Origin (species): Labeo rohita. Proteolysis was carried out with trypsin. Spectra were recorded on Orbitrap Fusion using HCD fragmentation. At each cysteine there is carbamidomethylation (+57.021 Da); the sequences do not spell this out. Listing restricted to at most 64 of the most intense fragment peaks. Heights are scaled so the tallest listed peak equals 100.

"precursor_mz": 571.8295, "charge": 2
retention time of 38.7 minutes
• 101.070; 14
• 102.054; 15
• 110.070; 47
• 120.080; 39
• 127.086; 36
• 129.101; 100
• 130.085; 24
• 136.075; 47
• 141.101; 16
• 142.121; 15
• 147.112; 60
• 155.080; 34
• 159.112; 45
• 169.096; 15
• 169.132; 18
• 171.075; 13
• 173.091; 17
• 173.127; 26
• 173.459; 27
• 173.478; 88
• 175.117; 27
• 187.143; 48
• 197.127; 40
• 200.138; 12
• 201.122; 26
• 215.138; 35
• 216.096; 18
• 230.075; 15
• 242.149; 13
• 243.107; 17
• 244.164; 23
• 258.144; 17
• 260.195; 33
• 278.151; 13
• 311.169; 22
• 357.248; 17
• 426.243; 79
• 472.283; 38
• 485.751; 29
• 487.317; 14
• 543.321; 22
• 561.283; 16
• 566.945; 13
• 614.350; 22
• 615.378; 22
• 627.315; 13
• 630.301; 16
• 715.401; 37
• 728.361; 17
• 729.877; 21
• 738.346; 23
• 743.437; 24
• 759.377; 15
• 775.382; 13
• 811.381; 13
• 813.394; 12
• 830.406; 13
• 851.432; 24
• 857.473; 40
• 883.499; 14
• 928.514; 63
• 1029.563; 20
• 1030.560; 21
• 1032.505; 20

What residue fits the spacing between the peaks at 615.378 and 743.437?
Here the gap is 128.059, a match for glutamine (Q) with its residue mass of 128.059.

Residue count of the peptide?
Number of residues: 10.

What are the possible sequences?
LTANQQNILK (99%)

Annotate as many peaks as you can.
y1-H2O 129.101, y8 928.514, y1 147.112, a2 187.143, b2-H2O 197.127, y7 857.473, b2 215.138, y2 260.195, y1-NH3 130.085, y6 743.437, y5 615.378, y9 M+1 1030.560, y9 1029.563, y4 487.317, immonium Q 101.070

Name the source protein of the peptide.
Transmembrane 33 (ROHU_005586, A0A498N5A5), residues 150 to 159; number of other genes with the same peptide: 1.

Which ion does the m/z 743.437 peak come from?
Ion y6 is the peak at m/z 743.437: the last 6 residues (QQNILK), charge 1+.